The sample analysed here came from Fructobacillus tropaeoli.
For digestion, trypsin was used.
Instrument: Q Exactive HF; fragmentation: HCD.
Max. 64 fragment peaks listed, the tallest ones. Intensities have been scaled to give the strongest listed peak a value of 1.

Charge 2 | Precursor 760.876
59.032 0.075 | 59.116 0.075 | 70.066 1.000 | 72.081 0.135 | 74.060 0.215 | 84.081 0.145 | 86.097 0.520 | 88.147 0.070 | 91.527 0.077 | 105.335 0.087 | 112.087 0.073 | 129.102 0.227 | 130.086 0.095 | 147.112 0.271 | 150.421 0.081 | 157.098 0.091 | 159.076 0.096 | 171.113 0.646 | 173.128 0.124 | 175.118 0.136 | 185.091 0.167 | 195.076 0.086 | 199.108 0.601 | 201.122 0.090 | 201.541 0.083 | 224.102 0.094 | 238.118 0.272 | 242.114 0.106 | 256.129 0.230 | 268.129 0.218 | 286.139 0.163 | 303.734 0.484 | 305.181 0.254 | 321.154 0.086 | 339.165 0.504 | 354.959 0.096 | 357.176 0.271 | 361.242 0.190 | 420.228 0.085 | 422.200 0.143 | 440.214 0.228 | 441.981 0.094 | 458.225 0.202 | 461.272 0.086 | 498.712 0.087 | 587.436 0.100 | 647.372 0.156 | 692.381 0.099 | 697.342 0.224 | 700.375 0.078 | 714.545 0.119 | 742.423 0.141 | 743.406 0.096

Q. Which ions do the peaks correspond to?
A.
- y1 +K, 147.112
- y3 +TI, 361.242
- y6 +SAQ, 647.372
- b2 +TP, 199.108
- b3 +S, 286.139
- b4 +A, 357.176
- b5 +T, 458.225
- y1-H2O, 129.102
- y1-NH3, 130.086
- b3-H2O, 268.129
- b4-H2O, 339.165
- b5-H2O, 440.214
- a1, 74.060
- a2, 171.113
- int PS-CO, 157.098
- int SA, 159.076
- int TV-CO, 173.128
- int PS, 185.091
- int TV, 201.122
- int PSA-H2O, 238.118
- int PSA, 256.129
- P immonium, 70.066
- V immonium, 72.081
- K-NH3 immonium, 84.081
- L/I immonium, 86.097

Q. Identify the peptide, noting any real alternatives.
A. TPSATVSDDSAQTIK
Confidence in the match: 99%

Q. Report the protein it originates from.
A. Gram-positive cocci surface proteins LPxTG domain-containing protein (R53137_KAKDMLNK_01483, A0ABM9N162), residues 2011 to 2025 (other genes whose proteins hold it: 1).

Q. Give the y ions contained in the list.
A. y1, y3 and y6.